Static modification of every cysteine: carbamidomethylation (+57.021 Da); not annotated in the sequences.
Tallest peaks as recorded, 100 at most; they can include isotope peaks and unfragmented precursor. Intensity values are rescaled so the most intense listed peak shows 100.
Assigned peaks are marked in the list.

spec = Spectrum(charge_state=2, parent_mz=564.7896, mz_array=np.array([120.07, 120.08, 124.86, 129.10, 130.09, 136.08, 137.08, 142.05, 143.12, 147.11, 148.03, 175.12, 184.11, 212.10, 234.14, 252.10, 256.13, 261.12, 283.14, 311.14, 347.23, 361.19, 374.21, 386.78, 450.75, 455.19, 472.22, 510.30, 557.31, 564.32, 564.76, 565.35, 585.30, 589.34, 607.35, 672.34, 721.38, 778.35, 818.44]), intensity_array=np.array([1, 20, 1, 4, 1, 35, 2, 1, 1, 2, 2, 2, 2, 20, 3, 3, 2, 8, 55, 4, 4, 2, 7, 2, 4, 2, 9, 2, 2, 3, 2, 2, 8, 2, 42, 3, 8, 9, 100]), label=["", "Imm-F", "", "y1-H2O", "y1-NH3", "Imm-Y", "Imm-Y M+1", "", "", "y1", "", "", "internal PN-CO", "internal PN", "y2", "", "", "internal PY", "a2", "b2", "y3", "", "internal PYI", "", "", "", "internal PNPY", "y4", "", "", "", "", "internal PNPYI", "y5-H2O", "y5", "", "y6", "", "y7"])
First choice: YFPNPYISK (firm, 99%)
Modifications: none | Calculated mass: 1127.5651 Da | Precursor mass error: -0.4 ppm | Intensity explained: 89% | Bonds covered: 7 of 8 | Observed mass: 1127.565 Da | Residues whose order the peaks leave open: Y1-F2

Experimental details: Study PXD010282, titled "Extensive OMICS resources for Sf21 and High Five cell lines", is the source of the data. Organisms in this study: Spodoptera frugiperda and Trichoplusia ni. Digestion was done with trypsin. Peaks come from MaxQuant's processed lists, in which most multiply charged fragments are given as 1+.